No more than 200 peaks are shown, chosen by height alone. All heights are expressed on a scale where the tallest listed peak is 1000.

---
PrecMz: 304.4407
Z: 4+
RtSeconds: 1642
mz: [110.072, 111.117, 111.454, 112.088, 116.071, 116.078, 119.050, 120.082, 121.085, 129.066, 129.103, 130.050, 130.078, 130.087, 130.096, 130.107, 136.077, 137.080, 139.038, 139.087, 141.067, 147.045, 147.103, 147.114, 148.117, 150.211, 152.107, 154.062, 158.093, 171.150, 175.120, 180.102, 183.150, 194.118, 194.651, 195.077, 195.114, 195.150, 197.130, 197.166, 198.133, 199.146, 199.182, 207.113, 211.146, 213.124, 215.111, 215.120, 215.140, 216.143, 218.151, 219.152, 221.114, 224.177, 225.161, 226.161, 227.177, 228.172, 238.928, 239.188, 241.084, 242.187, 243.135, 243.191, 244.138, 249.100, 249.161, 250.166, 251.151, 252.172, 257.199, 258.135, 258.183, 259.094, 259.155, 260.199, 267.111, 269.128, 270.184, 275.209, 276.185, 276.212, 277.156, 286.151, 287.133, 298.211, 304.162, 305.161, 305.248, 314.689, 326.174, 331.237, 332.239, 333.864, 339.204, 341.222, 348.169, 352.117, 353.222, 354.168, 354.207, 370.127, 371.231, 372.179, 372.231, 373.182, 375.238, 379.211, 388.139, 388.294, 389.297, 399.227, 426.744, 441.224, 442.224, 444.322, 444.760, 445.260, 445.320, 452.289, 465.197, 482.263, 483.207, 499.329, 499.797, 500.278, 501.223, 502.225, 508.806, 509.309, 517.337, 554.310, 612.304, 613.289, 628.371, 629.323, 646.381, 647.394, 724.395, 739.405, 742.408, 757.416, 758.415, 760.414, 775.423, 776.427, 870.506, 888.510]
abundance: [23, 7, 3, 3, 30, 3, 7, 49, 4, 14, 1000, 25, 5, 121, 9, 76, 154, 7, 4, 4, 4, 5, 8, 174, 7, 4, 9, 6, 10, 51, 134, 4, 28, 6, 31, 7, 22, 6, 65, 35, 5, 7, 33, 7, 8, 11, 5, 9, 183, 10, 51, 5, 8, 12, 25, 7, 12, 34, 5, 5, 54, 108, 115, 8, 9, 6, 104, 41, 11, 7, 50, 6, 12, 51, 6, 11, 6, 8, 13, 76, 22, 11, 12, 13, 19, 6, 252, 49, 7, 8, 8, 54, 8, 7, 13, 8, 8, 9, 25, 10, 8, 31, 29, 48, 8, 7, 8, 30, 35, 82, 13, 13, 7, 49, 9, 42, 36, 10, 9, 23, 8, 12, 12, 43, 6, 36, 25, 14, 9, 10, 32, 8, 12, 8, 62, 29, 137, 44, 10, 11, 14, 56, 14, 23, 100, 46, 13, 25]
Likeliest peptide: VVKLEEELKK
Conf.: 99%
PTMs: none | Calculated monoisotopic mass: 1213.7282 Da | Precursor mass error: +4.5 ppm | Matched intensity: 50% | Bond coverage: 8 of 9 | Protein match: Angiomotin (AMOT, Q4VCS5) | Species: Homo sapiens
Fragment matches: 147.11 (y1), 275.21 (y2), 388.29 (y3), 194.65 (y3^2), 517.34 (y4), 646.38 (y5), 775.42 (y6), 888.51 (y7), 444.76 (y7^2), 508.81 (y8^2), 199.15 (b2), 129.10 (y1-H2O), 130.09 (y1-NH3), 257.20 (y2-H2O), 258.18 (y2-NH3), 499.33 (y4-H2O), 628.37 (y5-H2O), 314.69 (y5-H2O^2), 757.42 (y6-H2O), 379.21 (y6-H2O^2), 870.51 (y7-H2O), 499.80 (y8-H2O^2), 276.19 (b5-H2O^2), 171.15 (a2), 353.22 (internal KLE-H2O), 354.17 (internal LEE-H2O), 370.13 (internal EEE-H2O), 371.23 (internal KLE), 372.18 (internal LEE), 388.14 (internal EEE), 500.28 (internal KLEE), 501.22 (internal LEEE), 148.12 (y1 isotope), 195.15 (y3^2 isotope), 276.21 (y2 isotope), 372.23 (internal KLE isotope), 373.18 (internal LEE isotope), 389.30 (y3 isotope), 445.26 (y7^2 isotope), 502.23 (internal LEEE isotope), 509.31 (y8^2 isotope), 758.42 (y6-H2O isotope), 776.43 (y6 isotope)

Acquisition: The sample comes from Homo sapiens. The peptides result from digestion with trypsin. Note that fragmentation was by HCD.